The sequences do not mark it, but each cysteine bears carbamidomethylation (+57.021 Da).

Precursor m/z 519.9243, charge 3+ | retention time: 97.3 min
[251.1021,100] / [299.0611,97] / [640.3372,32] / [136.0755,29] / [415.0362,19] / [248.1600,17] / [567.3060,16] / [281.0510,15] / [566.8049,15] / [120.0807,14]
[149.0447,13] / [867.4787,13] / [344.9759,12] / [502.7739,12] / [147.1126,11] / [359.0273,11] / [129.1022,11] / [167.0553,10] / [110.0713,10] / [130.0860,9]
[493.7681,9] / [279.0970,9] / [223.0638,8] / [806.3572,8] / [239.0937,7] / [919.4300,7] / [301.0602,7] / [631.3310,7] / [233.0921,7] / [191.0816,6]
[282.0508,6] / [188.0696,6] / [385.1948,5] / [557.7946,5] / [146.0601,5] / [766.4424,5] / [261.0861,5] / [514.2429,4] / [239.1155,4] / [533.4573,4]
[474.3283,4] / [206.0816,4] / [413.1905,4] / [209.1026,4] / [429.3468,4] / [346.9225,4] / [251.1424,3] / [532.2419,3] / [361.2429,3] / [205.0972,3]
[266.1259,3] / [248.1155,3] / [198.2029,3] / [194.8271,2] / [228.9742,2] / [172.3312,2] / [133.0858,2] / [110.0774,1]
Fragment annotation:
147.1126: y1 +K
248.1600: y2 +T
361.2429: y3 +L
474.3283: y4 +L
867.4787: y7 +TYE
502.7739: y8(2+) +H
566.8049: y10(2+) +GA
640.3372: y11(2+) +F
279.0970: b2 +DY
129.1022: y1-H2O
130.0860: y1-NH3
493.7681: y8-H2O(2+)
557.7946: y10-H2O(2+)
631.3310: y11-H2O(2+)
261.0861: b2-H2O
251.1021: a2
514.2429: parent-NH3(3+)
205.0972: int(FG)
209.1026: int(AH)
239.1155: int(HT)
266.1259: int(GAH)
413.1905: int(FGAH)
110.0713: H immonium
120.0807: F immonium
136.0755: Y immonium
567.3060: y10(2+) iso1
Assignment: DYFGAHTYELLTK
How sure: 0.99
Molecular formula: C73H104N16O22
Theoretical neutral mass: 1556.7511 Da
Precursor mass error: -0.0 ppm
Share of listed intensity explained: 55%
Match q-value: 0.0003
Observed mass: 1556.751 Da
Order not fixed by the main ion series: D1-Y2, G4-A5, T7-E9

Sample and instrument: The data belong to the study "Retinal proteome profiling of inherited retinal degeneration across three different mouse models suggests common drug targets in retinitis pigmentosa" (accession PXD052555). The sample originates from Mus musculus. Recorded for this sample: material: retina; genotype: Pde6b rd10 homozygous; health: retinitis pigmentosa model; time: postnatal day 38; setting: dark rearing to postnatal day 28, then cyclic light rearing for 9 days; sex: female. Digestion enzyme: trypsin. Run on Q Exactive, fragmented with HCD.